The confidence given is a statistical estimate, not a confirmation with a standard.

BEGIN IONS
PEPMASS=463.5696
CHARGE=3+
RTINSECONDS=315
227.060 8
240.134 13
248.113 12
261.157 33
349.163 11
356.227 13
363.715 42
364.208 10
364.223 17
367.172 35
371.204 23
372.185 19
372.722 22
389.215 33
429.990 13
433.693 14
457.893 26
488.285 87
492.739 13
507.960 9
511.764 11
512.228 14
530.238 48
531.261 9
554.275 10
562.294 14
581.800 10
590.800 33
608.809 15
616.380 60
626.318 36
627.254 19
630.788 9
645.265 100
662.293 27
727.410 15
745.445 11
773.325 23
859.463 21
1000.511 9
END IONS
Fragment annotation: 261.157 = y3 | 389.215 = y4 | 488.285 = y5 | 616.380 = y6 | 372.722 = y7++ | 859.463 = y8 | 511.764 = y9++ | 562.294 = y10++ | 590.800 = y11++ | 626.318 = y12++ | 367.172 = b4 | 530.238 = b5 | 645.265 = b6 | 773.325 = b7 | 371.204 = y4-H2O | 372.185 = y4-NH3 | 727.410 = y7-NH3 | 364.208 = y7-NH3++ | 581.800 = y11-H2O++ | 248.113 = b3-H2O | 349.163 = b4-H2O | 512.228 = b5-H2O | 627.254 = b6-H2O | 457.893 = p-NH3+++ | 356.227 = internal-QKV
Best match: HAGTYDQKVQGGK, near certain
Mods: none; Intensity explained: 77%; Bond coverage: 10 of 12; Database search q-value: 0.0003; Source protein: Tubulin polymerization-promoting protein (Tppp, Q7TQD2); Residues: 206-218; Protein's organism: Mus musculus; Precursor neutral mass: 1387.687 Da; Residues the ladder does not order: G11-K13

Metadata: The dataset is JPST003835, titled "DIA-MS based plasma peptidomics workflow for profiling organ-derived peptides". Source species: Mus musculus. The sample: material: hippocampus; extract: endogenous peptide extract. The workflow contained no protease digestion step. Acquisition instrument: timsTOF HT.